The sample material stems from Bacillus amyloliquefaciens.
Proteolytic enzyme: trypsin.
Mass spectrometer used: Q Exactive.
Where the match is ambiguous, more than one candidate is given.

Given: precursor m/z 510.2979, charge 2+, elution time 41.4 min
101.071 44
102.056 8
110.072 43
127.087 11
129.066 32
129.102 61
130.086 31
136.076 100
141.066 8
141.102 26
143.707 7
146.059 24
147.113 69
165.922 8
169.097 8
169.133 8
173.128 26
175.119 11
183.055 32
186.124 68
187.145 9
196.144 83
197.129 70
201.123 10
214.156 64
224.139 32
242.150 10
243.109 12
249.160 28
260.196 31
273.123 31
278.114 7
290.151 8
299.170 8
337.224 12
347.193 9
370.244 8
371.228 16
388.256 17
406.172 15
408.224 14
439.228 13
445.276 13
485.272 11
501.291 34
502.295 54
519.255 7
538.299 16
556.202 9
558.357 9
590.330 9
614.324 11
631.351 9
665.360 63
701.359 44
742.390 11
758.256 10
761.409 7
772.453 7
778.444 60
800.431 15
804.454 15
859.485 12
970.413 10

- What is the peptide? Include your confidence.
  QILYNQLK - confident, 99%

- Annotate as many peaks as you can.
  101.07 -> a1 | 129.10 -> y1-18 | 130.09 -> y1-17 | 136.08 -> immonium Y | 147.11 -> y1 | 214.16 -> a2 | 224.14 -> b2-18 | 242.15 -> b2 | 243.11 -> int NQ | 260.20 -> y2 | 278.11 -> int YN | 337.22 -> b3-18 | 370.24 -> y3-18 | 371.23 -> y3-17 | 388.26 -> y3 | 406.17 -> int YNQ | 485.27 -> y4-17 | 501.29 -> precursor-18^2+ | 502.30 -> y4 | 519.26 -> int LYNQ | 614.32 -> b5-18 | 665.36 -> y5 | 742.39 -> b6-18 | 761.41 -> y6-17 | 778.44 -> y6

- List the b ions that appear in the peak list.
  b2.

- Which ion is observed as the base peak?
  m/z 136.076 is assigned as immonium Y, that is, the immonium ion of tyrosine.

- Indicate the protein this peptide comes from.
  S1C family serine protease (PV946_17635, A0AAP3YGY2), residues 416 to 423 (other genes whose proteins hold it: 1).